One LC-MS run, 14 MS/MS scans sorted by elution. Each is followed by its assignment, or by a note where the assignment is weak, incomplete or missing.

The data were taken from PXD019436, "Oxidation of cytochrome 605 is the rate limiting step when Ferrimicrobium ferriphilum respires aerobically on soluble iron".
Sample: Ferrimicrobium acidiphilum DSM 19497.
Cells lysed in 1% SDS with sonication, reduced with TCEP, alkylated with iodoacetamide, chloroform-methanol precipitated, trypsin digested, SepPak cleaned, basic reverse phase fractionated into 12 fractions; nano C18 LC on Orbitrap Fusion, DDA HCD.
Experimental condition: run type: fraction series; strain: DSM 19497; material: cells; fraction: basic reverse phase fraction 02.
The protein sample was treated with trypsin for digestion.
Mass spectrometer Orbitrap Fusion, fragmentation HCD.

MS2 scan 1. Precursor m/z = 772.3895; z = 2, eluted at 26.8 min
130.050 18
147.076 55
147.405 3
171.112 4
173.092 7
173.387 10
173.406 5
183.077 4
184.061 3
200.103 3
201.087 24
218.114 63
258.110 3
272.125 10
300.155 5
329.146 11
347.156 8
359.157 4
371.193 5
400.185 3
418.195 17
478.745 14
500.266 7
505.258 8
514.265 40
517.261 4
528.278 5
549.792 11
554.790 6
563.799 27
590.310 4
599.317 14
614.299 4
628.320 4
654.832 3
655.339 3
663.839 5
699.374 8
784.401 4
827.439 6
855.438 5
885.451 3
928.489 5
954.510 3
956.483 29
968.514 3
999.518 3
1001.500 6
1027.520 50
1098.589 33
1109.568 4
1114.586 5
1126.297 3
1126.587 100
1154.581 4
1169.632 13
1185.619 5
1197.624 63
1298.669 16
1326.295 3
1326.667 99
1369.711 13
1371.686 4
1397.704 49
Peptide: ATGEALRQEAVAEAQ (0.99)
Calculated monoisotopic mass: 1542.7638 Da | Error: +0.4 ppm | Protein's organism: Ferrimicrobium acidiphilum
Annotated peaks: 130.05: y1-NH3 | 147.08: y1 | 171.11: int(AV) | 173.09: b2 | 200.10: y2-H2O | 201.09: y2-NH3 | 218.11: y2 | 258.11: int(QE) | 272.13: int(AEA) | 300.16: int(EAV) | 329.15: y3-H2O | 347.16: y3 | 359.16: b4 | 371.19: int(GEAL) | 400.19: y4-H2O | 418.20: y4 | 478.75: b9^2 | 505.26: b10-H2O^2 | 514.27: b10^2 | 517.26: y5 | 554.79: b11-H2O^2 | 563.80: b11^2 | 590.31: b12-H2O^2 | 599.32: b12^2 | 654.83: b13-H2O^2 | 655.34: b13-H2O^2 iso1 | 663.84: b13^2 | 699.37: b7 | 827.44: b8 | 928.49: a9 | 956.48: b9 | 999.52: a10 | 1001.50: y9 | 1027.52: b10 | 1098.59: a11 | 1109.57: b11-NH3 | 1114.59: y10 | 1126.59: b11 | 1169.63: a12 | 1185.62: y11 | 1197.62: b12 | 1298.67: a13 | 1326.67: b13 | 1369.71: a14 | 1371.69: y13 | 1397.70: b14

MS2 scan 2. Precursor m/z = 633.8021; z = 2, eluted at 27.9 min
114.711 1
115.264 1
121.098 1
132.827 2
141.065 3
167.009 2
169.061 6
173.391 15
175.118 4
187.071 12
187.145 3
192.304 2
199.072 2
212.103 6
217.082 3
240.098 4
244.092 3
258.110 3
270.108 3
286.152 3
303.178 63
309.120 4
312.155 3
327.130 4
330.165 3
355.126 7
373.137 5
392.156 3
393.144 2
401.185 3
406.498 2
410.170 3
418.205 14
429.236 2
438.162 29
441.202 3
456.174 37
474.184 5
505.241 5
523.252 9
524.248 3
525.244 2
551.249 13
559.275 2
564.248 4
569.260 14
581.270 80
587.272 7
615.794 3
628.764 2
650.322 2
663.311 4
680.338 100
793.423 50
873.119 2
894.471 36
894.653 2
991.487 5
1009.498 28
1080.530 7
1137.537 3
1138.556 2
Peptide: Q[Deamidated]GADTLVYDQR (0.99)
Calculated monoisotopic mass: 1265.5888 Da | Error: +0.7 ppm | Protein's organism: Ferrimicrobium acidiphilum
Annotated peaks: 169.06: b2-H2O | 175.12: y1 | 187.07: b2 | 199.07: int(DT-H2O) | 217.08: int(DT) | 240.10: b3-H2O | 244.09: int(DQ) | 258.11: b3 | 286.15: y2-NH3 | 303.18: y2 | 312.16: int(DTL-H2O) | 330.17: int(DTL) | 355.13: b4-H2O | 373.14: b4 | 418.21: y3 | 429.24: int(DTLV) | 456.17: b5-H2O | 474.18: b5 | 559.28: a6 | 564.25: y4-NH3 | 569.26: b6-H2O | 581.27: y4 | 587.27: b6 | 663.31: y5-NH3 | 680.34: y5 | 793.42: y6 | 894.47: y7 | 991.49: y8-H2O | 1009.50: y8 | 1080.53: y9

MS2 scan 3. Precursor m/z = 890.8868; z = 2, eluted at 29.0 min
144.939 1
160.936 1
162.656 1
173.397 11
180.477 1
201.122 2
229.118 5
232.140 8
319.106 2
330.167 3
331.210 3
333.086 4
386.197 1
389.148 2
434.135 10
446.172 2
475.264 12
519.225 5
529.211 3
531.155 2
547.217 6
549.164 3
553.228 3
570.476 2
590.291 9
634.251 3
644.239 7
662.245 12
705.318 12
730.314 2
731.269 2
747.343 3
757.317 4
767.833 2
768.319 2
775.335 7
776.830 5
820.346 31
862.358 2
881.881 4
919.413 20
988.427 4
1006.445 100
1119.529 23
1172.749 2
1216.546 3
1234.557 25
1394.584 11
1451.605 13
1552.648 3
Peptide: LDTGC[Carbamidomethyl]DISVDDDGSVGR (0.99)
Calculated monoisotopic mass: 1779.7581 Da | Error: +0.5 ppm | Protein's organism: Ferrimicrobium acidiphilum
Annotated peaks: 201.12: a2 | 229.12: b2 | 232.14: y2 | 319.11: int(TGC[Carbamidomethyl]) | 330.17: b3 | 331.21: y3 | 333.09: int(GC[Carbamidomethyl]D) | 389.15: int(C[Carbamidomethyl]DI) | 434.14: int(DTGC[Carbamidomethyl]) | 446.17: int(GC[Carbamidomethyl]DI) | 475.26: y5 | 519.23: a5 | 529.21: b5-H2O | 547.22: b5 | 590.29: y6 | 634.25: a6 | 644.24: b6-H2O | 662.25: b6 | 705.32: y7 | 757.32: b7-H2O | 767.83: y15-H2O^2 | 768.32: y15-NH3^2 | 775.34: b7 | 776.83: y15^2 | 820.35: y8 | 862.36: b8 | 881.88: precursor-H2O^2 | 919.41: y9 | 988.43: y10-H2O | 1006.45: y10 | 1119.53: y11 | 1216.55: y12-H2O | 1234.56: y12 | 1394.58: y13 | 1451.61: y14 | 1552.65: y15

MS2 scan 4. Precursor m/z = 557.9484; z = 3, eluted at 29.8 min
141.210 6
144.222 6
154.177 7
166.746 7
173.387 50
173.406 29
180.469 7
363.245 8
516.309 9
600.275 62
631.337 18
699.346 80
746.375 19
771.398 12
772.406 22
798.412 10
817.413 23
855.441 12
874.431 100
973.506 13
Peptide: REAGADVVGADDLVER (0.90)
Calculated monoisotopic mass: 1670.8224 Da | Error: +0.6 ppm | Protein's organism: Ferrimicrobium acidiphilum
Annotated peaks: 516.31: y4 | 600.28: b6 | 631.34: y5 | 699.35: b7 | 746.38: y6 | 798.41: b8 | 817.41: y7 | 855.44: b9 | 874.43: y8 | 973.51: y9

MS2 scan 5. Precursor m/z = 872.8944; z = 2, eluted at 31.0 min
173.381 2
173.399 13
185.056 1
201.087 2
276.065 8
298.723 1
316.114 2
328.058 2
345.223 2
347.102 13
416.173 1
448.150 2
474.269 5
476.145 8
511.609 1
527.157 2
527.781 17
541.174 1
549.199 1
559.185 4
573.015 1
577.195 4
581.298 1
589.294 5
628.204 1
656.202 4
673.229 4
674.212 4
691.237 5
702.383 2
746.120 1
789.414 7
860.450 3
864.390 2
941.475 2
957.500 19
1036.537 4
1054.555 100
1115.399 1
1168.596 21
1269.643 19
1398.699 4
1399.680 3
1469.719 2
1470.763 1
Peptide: C[Carbamidomethyl]DAETNPPASIDEGRL (0.99)
Calculated monoisotopic mass: 1743.7734 Da | Error: +0.5 ppm | Protein's organism: Ferrimicrobium acidiphilum
Annotated peaks: 201.09: int(AE) | 276.07: b2 | 316.11: int(DAE) | 345.22: y3 | 347.10: b3 | 448.15: a4 | 474.27: y4 | 476.15: b4 | 527.78: y10^2 | 549.20: a5 | 559.19: b5-H2O | 577.20: b5 | 581.30: int(PPASID) | 589.29: y5 | 673.23: b6-H2O | 674.21: b6-NH3 | 691.24: b6 | 702.38: y6 | 789.41: y7 | 860.45: y8 | 864.39: precursor-NH3^2 | 957.50: y9 | 1036.54: y10-H2O | 1054.56: y10 | 1168.60: y11 | 1269.64: y12 | 1398.70: y13 | 1469.72: y14

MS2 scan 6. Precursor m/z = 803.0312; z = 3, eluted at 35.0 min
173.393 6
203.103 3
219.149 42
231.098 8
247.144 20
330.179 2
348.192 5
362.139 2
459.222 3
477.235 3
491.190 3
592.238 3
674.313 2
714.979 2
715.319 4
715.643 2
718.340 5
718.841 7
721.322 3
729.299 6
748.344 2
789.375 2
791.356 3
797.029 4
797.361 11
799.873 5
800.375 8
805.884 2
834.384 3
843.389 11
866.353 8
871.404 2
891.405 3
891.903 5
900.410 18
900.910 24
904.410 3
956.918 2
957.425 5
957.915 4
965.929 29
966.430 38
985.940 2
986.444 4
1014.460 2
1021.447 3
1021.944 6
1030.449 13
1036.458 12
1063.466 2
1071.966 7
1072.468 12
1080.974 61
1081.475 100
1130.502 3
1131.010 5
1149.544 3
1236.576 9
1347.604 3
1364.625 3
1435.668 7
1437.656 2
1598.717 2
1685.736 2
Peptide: FVTEMNSYAQSLGLHHTHYGD (0.99)
Calculated monoisotopic mass: 2406.0699 Da | Error: +0.8 ppm | Protein's organism: Ferrimicrobium acidiphilum
Annotated peaks: 203.10: int(TE-CO) | 219.15: a2 | 231.10: int(TE) | 247.14: b2 | 330.18: b3-H2O | 348.19: b3 | 362.14: int(TEM) | 459.22: b4-H2O | 477.24: b4 | 491.19: y4 | 592.24: y5 | 674.31: y12-NH3^2 | 718.34: y13^2 | 718.84: y13^2 iso1 | 729.30: y6 | 791.36: y14-NH3^2 | 797.03: precursor-H2O^3 | 797.36: precursor-NH3^3 | 799.87: y14^2 | 800.38: y14^2 iso1 | 834.38: y15-H2O^2 | 843.39: y15^2 | 866.35: y7 | 891.41: y16-H2O^2 | 891.90: y16-NH3^2 | 900.41: y16^2 | 900.91: y16^2 iso1 | 956.92: y17-H2O^2 | 957.43: y17-NH3^2 | 965.93: y17^2 | 966.43: y17^2 iso1 | 1021.45: y18-H2O^2 | 1021.94: y18-NH3^2 | 1030.45: y18^2 | 1036.46: y9 | 1071.97: y19-H2O^2 | 1072.47: y19-NH3^2 | 1080.97: y19^2 | 1081.48: y19^2 iso1 | 1130.50: y20^2 | 1131.01: y20^2 iso1 | 1149.54: y10 | 1236.58: y11 | 1347.60: y12-NH3 | 1364.63: y12 | 1435.67: y13 | 1598.72: y14

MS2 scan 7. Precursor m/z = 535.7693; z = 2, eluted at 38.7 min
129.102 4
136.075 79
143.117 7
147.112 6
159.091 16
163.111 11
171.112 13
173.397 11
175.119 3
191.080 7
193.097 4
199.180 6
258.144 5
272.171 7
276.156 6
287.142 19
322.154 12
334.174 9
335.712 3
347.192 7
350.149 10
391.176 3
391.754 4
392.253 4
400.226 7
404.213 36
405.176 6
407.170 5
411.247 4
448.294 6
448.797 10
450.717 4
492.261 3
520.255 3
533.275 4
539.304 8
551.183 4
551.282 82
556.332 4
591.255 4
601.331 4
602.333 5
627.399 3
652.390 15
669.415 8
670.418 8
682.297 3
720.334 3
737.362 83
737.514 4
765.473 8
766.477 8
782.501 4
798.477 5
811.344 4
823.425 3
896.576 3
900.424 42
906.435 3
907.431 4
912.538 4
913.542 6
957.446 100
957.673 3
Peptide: LGYWFGAQ[Deamidated]K (0.99)
Calculated monoisotopic mass: 1069.5233 Da | Error: +0.7 ppm | Protein's organism: Ferrimicrobium acidiphilum
Annotated peaks: 129.10: y1-H2O | 136.08: imm(Y) | 143.12: a2 | 147.11: y1 | 159.09: imm(W) | 171.11: b2 | 258.14: y2-H2O | 276.16: y2 | 322.15: int(YW-CO) | 334.17: b3 | 347.19: y3 | 350.15: int(YW) | 391.18: int(WFG) | 404.21: y4 | 405.18: int(FGAQ[Deamidated]) | 407.17: int(GYW) | 450.72: y7^2 | 492.26: a4 | 520.26: b4 | 551.28: y5 | 720.33: y6-NH3 | 737.36: y6 | 900.42: y7 | 957.45: y8

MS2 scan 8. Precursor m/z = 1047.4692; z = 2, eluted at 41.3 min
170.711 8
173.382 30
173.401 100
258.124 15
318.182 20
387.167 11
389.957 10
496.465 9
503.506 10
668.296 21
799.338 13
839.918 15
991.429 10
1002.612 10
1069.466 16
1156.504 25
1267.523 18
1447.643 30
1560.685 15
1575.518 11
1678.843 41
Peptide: WAEFLYQSGGGVMN[Deamidated]STMSK (0.80); other (0.20)
Annotated peaks: 258.12: b2 | 387.17: b3 | 668.30: y6 | 799.34: y7 | 1069.47: y11 | 1156.50: y12 | 1267.52: y13-NH3 | 1447.64: y14 | 1560.69: y15

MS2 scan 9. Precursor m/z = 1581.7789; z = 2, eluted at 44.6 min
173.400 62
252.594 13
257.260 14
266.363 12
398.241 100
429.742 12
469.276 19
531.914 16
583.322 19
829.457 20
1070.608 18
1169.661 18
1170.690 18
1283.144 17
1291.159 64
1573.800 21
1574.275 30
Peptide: FYSGQPANGN[Deamidated]GGEQLSATNVVIQFVNAPPGK (0.25); FYSGQPAN[Deamidated]GNGGEQLSATNVVIQFVNAPPGK (0.25); other (0.50)
Annotated peaks (best match): 398.24: y4 | 469.28: y5 | 583.32: y6 | 829.46: y8 | 1070.61: y10 | 1169.66: y11

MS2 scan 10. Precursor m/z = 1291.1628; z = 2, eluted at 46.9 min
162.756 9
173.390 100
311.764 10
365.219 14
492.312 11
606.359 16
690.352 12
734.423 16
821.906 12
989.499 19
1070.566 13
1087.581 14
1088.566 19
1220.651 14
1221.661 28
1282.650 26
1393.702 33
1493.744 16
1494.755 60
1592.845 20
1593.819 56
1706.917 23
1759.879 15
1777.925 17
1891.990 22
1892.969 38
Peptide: YPNTTINAIVTGDGQ[Deamidated]STLGALQAFK (0.80); other (0.20)
Annotated peaks: 365.22: y3 | 606.36: y5 | 690.35: b6 | 734.42: y7 | 1070.57: b10-NH3 | 1087.58: b10 | 1221.66: y12 | 1282.65: precursor-NH3^2 | 1393.70: y14 | 1494.76: y15 | 1593.82: y16 | 1706.92: y17 | 1777.93: y18 | 1891.99: y19

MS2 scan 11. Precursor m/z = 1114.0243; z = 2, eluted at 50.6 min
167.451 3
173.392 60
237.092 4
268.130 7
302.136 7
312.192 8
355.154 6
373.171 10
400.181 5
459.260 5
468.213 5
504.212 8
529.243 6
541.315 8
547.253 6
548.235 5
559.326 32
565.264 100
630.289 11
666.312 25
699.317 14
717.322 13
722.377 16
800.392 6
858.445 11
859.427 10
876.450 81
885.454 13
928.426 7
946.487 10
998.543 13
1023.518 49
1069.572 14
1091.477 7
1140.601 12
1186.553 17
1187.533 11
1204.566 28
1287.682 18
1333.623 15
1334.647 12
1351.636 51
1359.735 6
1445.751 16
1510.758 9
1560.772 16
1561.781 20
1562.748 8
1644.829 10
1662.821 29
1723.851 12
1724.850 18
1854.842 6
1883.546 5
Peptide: SDVAMYDSAFAALYYPW[Oxidation]IK (0.65); SDVAMYDSAFAALYYP[Oxidation]WIK (0.10); other (0.25)
Annotated peaks (best match): 302.14: b3 | 373.17: b4 | 504.21: b5 | 541.32: y4-H2O | 559.33: y4 | 722.38: y5 | 885.45: y6 | 998.54: y7 | 1069.57: y8 | 1140.60: y9 | 1287.68: y10 | 1445.75: y12 | 1560.77: y13 | 1561.78: y13 iso1 | 1723.85: y14 | 1724.85: y14 iso1

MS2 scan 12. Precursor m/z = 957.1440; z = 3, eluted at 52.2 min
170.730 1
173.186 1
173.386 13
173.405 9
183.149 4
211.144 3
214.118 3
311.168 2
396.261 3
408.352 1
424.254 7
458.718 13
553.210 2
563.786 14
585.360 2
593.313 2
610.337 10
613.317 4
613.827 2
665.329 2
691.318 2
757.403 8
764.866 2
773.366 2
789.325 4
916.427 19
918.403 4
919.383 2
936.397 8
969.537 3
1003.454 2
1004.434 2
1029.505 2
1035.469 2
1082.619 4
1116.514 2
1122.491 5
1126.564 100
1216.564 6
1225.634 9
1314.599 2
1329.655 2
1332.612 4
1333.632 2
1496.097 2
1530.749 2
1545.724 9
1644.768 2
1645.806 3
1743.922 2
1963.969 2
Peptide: VNPLWFTDNELTDVVPLPQQSWDR (0.99)
Calculated monoisotopic mass: 2868.4083 Da | Error: +0.7 ppm | Protein's organism: Ferrimicrobium acidiphilum
Annotated peaks: 183.15: int(PL-CO) | 211.14: int(PL) | 214.12: b2 | 311.17: b3 | 396.26: a4 | 424.25: b4 | 458.72: y7^2 | 563.79: y9^2 | 593.31: b5-NH3 | 610.34: b5 | 613.32: y10^2 | 691.32: y5 | 757.40: b6 | 916.43: y7 | 1029.51: y8 | 1126.56: y9 | 1216.56: b10 | 1225.63: y10 | 1329.66: b11 | 1545.72: b13 | 1644.77: b14

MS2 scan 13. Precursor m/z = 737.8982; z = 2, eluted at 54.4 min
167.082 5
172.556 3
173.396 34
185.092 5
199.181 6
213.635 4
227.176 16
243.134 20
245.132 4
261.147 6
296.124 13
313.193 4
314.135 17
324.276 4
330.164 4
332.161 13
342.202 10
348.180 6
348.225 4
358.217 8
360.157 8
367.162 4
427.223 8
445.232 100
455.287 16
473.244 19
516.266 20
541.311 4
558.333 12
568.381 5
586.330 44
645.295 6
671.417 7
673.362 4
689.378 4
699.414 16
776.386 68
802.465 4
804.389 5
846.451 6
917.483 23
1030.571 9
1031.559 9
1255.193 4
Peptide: ILMLDIPYAPSEL (0.98)
Calculated monoisotopic mass: 1473.7789 Da | Error: +2.0 ppm | Protein's organism: Ferrimicrobium acidiphilum
Annotated peaks: 167.08: int(PS-H2O) | 185.09: int(PS) | 199.18: a2 | 227.18: b2 | 243.13: y2-H2O | 245.13: int(LM) | 261.15: y2 | 296.12: int(PSE-H2O) | 314.14: int(PSE) | 330.16: y3-H2O | 332.16: int(PYA) | 342.20: int(LDI) | 348.18: y3 | 358.22: b3 | 360.16: int(MLD) | 427.22: y4-H2O | 445.23: y4 | 473.24: int(LMLD) | 516.27: y5 | 558.33: a5 | 586.33: b5 | 645.30: int(PYAPSE) | 671.42: a6 | 699.41: b6 | 776.39: y7 | 1030.57: b9

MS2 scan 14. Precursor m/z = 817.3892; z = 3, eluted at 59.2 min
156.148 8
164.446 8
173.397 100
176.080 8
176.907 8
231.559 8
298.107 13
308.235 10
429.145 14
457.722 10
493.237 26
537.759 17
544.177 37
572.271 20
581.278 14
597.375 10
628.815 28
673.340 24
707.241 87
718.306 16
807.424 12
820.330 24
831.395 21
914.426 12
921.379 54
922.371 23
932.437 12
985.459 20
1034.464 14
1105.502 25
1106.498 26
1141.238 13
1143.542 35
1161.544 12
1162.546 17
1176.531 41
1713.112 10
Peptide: TGVEMEALTAASIAALTIYDMC[Trioxidation]K (0.90)
Calculated monoisotopic mass: 2449.1427 Da | Error: +1.3 ppm | Protein's organism: Ferrimicrobium acidiphilum
Annotated peaks: 298.11: y2 | 429.15: y3 | 544.18: y4 | 707.24: y5 | 718.31: b7 | 820.33: y6 | 831.40: b8 | 914.43: b9-H2O | 921.38: y7 | 932.44: b9 | 985.46: b10-H2O | 1034.46: y8 | 1105.50: y9 | 1106.50: y9 iso1 | 1143.54: b12-H2O | 1161.54: b12 | 1176.53: y10